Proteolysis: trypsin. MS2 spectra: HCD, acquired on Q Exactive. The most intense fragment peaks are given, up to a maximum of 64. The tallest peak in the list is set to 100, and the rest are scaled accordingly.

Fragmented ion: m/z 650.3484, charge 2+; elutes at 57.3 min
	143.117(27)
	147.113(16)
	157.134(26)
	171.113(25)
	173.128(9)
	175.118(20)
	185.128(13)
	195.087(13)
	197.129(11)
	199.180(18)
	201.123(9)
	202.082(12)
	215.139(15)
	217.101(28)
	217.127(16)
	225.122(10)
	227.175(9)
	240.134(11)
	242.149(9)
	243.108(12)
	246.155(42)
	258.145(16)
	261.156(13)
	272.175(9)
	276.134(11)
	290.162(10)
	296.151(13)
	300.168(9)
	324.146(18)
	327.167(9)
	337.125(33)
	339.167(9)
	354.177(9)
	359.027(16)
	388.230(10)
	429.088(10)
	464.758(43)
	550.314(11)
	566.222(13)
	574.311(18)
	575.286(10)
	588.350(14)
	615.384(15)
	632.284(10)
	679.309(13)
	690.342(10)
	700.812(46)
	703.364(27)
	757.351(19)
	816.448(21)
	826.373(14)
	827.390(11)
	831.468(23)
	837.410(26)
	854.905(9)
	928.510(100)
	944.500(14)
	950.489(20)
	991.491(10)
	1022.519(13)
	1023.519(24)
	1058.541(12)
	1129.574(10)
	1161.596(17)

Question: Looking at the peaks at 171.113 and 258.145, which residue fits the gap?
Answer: Gap 87.032: serine (S), residue mass 87.032.

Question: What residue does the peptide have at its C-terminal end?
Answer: It is arginine (R).

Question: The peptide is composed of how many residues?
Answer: 12 residues long.

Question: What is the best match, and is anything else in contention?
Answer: GLSNPSEVEVLR, firm, 99%

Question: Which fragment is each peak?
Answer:
m/z 143.117: a2
m/z 171.113: b2
m/z 175.118: y1
m/z 240.134: b3-H2O
m/z 258.145: b3
m/z 354.177: b4-H2O
m/z 464.758: y8++
m/z 615.384: y5
m/z 928.510: y8
m/z 1129.574: y10
Likely co-fragmented peptide: AIM[Oxidation]KDPDDHTVC[Carbamidomethyl]HLLFANQTEK/4 at m/z 650.56, with y1 147.113, b2 185.128, b5 575.286, y6 690.342, y7 837.410, y8 950.489